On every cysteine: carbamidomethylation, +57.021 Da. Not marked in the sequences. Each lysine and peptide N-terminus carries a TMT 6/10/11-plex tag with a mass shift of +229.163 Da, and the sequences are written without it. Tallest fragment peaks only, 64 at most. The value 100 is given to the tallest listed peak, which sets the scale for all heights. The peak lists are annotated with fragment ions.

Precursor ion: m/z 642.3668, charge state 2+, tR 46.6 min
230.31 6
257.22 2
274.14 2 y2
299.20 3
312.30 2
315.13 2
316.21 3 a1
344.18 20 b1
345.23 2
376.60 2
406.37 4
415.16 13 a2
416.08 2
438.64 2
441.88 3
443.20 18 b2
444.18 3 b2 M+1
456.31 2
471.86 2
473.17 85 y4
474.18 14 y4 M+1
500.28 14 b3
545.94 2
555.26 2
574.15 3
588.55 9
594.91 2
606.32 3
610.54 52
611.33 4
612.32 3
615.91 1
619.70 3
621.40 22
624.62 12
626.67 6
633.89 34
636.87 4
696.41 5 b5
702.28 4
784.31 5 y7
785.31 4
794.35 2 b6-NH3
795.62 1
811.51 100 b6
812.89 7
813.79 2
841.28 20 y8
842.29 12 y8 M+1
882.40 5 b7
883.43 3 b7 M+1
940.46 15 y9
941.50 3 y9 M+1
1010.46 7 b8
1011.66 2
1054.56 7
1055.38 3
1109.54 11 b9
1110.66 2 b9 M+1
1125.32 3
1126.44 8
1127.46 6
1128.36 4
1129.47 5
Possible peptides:
  NVGPVDAQVR - almost certain
Mods: only the fixed ones; Explained intensity: 59%; Bond coverage: 8 of 9; Species: Mus musculus; Observed mass: 1282.719 Da; Order taken from the database: P4-V5

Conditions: Organisms in this study: Homo sapiens and Mus musculus. Sample conditions: material: hippocampus; tmt channels: Ubqln2 knockout and wild type littermates mixed; method: TMT10-plex SPS-MS3, Orbitrap Fusion; fraction: 11. Peptides were produced with trypsin as the protease. The technique used to fragment the peptides was CID. Low-resolution MS/MS; allow 0.5 m/z on fragment masses.